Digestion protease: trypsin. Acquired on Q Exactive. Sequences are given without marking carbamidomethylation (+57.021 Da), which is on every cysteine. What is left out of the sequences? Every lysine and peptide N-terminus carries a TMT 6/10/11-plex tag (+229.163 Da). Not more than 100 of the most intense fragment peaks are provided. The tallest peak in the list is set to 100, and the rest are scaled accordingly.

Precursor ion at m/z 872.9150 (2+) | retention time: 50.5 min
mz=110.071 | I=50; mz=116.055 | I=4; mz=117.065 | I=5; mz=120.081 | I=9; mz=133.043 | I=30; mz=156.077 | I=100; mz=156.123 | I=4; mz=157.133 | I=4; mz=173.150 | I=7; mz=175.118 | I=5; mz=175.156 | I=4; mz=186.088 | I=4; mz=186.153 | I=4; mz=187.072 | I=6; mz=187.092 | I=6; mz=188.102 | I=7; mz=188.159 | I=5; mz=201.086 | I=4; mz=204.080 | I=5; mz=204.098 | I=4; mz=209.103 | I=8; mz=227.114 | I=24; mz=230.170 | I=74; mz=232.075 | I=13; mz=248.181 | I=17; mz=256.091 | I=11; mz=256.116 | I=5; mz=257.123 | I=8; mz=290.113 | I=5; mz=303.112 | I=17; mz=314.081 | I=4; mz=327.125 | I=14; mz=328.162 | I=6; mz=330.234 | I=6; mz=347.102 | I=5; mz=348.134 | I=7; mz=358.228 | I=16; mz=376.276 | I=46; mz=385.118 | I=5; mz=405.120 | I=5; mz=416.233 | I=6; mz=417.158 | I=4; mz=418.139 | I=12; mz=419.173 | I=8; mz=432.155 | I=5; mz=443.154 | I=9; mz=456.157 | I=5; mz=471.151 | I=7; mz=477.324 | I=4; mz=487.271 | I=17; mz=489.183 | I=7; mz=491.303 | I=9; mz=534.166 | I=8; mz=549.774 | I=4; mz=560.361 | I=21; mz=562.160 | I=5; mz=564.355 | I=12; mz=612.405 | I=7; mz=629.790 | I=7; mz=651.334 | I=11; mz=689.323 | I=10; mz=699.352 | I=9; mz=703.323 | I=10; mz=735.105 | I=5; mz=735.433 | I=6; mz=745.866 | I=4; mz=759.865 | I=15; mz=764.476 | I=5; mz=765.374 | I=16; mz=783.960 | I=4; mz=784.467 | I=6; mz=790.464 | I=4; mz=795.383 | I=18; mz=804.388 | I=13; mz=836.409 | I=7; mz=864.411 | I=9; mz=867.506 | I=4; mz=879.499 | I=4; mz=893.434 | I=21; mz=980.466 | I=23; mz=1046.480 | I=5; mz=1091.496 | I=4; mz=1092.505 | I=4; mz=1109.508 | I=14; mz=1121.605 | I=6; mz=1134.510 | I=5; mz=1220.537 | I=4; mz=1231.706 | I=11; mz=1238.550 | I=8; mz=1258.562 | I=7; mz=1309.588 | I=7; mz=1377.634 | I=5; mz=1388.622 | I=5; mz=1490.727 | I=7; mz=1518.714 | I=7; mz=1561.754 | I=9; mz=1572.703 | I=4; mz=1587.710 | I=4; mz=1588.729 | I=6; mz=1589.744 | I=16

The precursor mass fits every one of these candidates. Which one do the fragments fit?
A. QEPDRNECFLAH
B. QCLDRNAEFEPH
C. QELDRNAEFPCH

The peptide is QEPDRNECFLAH (A).

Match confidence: firm, 99%
Explained peaks: 110.071: imm. H, 120.081: imm. F, 133.043: imm. C(cam), 156.077: y1, 209.103: y2-H2O, 227.114: y2, 230.170: whole tag, 330.234: a1, 358.228: b1, 487.271: b2, 549.774: b7²⁺, 629.790: b8²⁺, 699.352: b4, 703.323: b9²⁺, 759.865: b10²⁺, 795.383: b11²⁺, 864.411: p-NH3²⁺, 1046.480: y8, 1258.562: b8, 1388.622: b9-NH3, 1490.727: a10, 1518.714: b10